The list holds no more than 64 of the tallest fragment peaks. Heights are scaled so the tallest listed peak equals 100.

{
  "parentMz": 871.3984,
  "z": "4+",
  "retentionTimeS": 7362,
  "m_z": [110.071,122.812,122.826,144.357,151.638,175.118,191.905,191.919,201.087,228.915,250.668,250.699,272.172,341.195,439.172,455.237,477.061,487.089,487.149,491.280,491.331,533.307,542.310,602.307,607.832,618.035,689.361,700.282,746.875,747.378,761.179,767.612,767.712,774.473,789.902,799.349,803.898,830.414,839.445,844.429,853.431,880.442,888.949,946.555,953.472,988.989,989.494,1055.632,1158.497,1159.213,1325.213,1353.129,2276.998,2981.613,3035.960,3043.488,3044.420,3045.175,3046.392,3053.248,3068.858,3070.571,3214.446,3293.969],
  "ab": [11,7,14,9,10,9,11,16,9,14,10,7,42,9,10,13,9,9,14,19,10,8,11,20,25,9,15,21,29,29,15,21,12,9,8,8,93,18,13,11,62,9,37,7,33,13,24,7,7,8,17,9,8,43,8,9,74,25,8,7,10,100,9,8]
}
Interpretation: [+304.2071]-NIIEATHMYDNVAEAC[+57.0215]STTEEVFNS[+79.9663]PR [99%]
Mods: a TMTpro tag on the N-terminus, carbamidomethylation on C16 and phosphorylation on S25 | Elemental formula: C138[13C]7H226N37[15N]2O54PS2 | Monoisotopic mass: 3481.5492 Da | Mass error: +4.4 ppm | Matched intensity: 56% | Bond coverage: 16 of 26 | Source protein: Rho GTPase-activating protein 35 (Arhgap35, Q91YM2) | Location: 946-972 | Species: Mus musculus
Interpreted peaks:
mz,ion
110.071,immonium H
175.118,y1
201.087,internal-EA
272.172,y2
341.195,y3-98
439.172,y3
455.237,y4-98
533.307,b7-18^2+
542.310,b7^2+
602.307,y5-98
607.832,b8^2+
689.361,b9^2+
700.282,y5
746.875,b10^2+
747.378,b10^2+ M+1
774.473,b4
799.349,y6
803.898,b11^2+
830.414,y7-98
844.429,b12-18^2+
853.431,b12^2+
880.442,b13-17^2+
888.949,b13^2+
946.555,b6
953.472,b14^2+
988.989,b15^2+
989.494,b15^2+ M+1
3044.420,b24

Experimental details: The sample comes from Mus musculus. Recorded for this sample: material: whole brain; time: postnatal day 21; extract: phosphopeptide immunoaffinity enrichment. Protease: trypsin. Instrument: Orbitrap Fusion, HCD.